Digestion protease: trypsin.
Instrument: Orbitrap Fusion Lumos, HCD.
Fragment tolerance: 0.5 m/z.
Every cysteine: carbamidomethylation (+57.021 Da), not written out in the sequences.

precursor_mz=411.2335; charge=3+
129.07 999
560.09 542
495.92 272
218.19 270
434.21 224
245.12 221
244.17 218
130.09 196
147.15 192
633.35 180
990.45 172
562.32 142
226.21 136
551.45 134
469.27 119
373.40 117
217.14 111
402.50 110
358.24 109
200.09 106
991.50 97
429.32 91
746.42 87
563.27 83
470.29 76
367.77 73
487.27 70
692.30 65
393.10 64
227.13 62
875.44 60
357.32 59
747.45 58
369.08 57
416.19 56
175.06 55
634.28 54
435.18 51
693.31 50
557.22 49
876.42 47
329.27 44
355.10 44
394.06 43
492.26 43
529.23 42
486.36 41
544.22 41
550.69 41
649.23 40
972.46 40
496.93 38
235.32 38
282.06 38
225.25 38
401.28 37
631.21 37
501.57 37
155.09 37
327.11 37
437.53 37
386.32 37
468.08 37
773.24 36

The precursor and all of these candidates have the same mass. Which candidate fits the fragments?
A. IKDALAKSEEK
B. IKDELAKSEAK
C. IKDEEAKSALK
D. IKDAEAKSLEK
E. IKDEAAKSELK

B, which is IKDELAKSEAK.

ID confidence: 99%
Labelled peaks: 129.07 y1-H2O, 147.15 y1, 200.09 y2-H2O, 218.19 y2, 225.25 b2-NH3, 357.32 b3, 416.19 y4-H2O, 429.32 y8-H2O²⁺, 434.21 y4, 435.18 y4 M+1, 469.27 b4-NH3, 486.36 b4, 495.92 y9²⁺, 560.09 y10²⁺, 562.32 y5, 633.35 y6, 634.28 y6 M+1, 746.42 y7, 875.44 y8, 972.46 y9-H2O, 990.45 y9, 991.50 y9 M+1